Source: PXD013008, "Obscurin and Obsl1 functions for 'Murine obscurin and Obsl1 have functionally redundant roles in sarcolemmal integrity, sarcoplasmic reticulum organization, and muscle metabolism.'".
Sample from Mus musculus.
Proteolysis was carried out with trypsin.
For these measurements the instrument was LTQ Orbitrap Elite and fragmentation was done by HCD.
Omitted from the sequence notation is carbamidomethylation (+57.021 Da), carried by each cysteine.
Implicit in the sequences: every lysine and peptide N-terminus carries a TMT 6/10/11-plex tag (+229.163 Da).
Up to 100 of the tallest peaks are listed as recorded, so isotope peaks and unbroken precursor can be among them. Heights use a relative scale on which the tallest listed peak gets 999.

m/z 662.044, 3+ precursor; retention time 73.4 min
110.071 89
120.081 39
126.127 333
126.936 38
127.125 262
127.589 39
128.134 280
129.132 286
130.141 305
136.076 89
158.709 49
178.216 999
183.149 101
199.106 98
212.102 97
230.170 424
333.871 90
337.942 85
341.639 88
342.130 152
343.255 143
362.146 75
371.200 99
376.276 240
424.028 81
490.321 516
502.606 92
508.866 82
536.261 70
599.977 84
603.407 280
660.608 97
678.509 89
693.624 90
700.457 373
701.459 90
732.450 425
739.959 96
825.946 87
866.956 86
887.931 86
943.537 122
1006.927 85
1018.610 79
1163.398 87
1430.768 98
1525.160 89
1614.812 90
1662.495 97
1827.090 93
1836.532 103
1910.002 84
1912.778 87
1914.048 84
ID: LFLEPNPEDPLNK, 0.99
Share of listed intensity explained: 51%
Bond coverage: 7 of 12
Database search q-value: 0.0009
From protein: NEDD8-conjugating enzyme Ubc12 (Ube2m, P61082)
Position in protein: 135-147
Species: Mus musculus
Peptide ends: one end was not made by the enzyme
Residues the ladder does not order: P5-N6, P7-D9, P10-N12
Peak assignments:
- 490.321: b2
- 732.450: b4
- 230.170: intact tag
- 700.457: y4
- 126.127: reporter
- 130.141: reporter
- 129.132: reporter
- 603.407: b3
- 128.134: reporter
- 127.125: reporter
- 376.276: y1
- 342.130: internal-PED
- 343.255: b1
- 943.537: b6
- 701.459: y4 M+1
- 120.081: immonium F